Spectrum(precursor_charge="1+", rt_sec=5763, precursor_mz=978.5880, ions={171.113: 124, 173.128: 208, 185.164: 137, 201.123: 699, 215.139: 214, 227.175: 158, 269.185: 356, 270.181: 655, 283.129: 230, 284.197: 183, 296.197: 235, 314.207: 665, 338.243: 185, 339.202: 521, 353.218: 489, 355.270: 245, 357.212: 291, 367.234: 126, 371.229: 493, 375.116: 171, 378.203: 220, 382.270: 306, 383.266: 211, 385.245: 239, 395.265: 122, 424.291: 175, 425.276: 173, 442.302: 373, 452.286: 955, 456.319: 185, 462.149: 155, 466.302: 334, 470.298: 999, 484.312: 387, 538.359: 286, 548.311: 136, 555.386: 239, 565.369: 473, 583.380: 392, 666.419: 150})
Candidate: SLIVGLLTY
Conf.: 0.98
Other candidates: n/a
Modified residues: none; Measured neutral mass: 977.581 Da; Order not fixed by the main ion series: S1-L2, V4-G5, T8-Y9
What each peak is: 173.128 a2, 201.123 b2, 270.181 int. IVG, 283.129 y2, 284.197 int. GLL, 314.207 b3, 378.203 y3-H2O, 383.266 int. LIVG, 385.245 int. GLLT, 395.265 b4-H2O, 442.302 a5, 452.286 b5-H2O, 470.298 b5, 548.311 y5-H2O, 555.386 a6, 565.369 b6-H2O, 583.380 b6

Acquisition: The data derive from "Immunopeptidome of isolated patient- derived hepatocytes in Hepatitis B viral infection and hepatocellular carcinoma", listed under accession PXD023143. Sample from Homo sapiens. Peptides analyzed as is, no protease digest. Acquired on Orbitrap Fusion Lumos with HCD.